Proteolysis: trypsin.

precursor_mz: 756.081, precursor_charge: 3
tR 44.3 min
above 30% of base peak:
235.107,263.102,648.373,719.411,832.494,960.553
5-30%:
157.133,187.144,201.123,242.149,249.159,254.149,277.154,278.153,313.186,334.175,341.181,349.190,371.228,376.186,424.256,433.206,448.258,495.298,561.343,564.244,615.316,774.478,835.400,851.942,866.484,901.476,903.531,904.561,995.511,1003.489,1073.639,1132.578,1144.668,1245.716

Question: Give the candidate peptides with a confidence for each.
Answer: {"DFLGMSLASVTAIGAIASLVAMK": "99%"}

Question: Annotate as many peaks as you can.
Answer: 278.153 [y2]; 349.190 [y3]; 448.258 [y4]; 561.343 [y5]; 648.373 [y6]; 719.411 [y7]; 832.494 [y8]; 903.531 [y9]; 960.553 [y10]; 1073.639 [y11]; 1144.668 [y12]; 1245.716 [y13]; 263.102 [b2]; 376.186 [b3]; 433.206 [b4]; 564.244 [b5]; 835.400 [b8]; 1003.489 [b10-H2O]; 235.107 [a2]; 201.123 [int SL]; 242.149 [int AIG]; 313.186 [int AIGA]; 371.228 [int LASV]

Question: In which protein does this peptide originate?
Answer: Ubiquinol-cytochrome c reductase iron-sulfur subunit (BIZ48_02200, A0A0L0PLF0, Helicobacter pylori), residues 8 to 30; the same sequence is also encoded elsewhere (other genes: 11).

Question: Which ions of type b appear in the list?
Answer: b2, b3, b4, b5 and b8.

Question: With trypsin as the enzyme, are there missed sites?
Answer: No site was missed.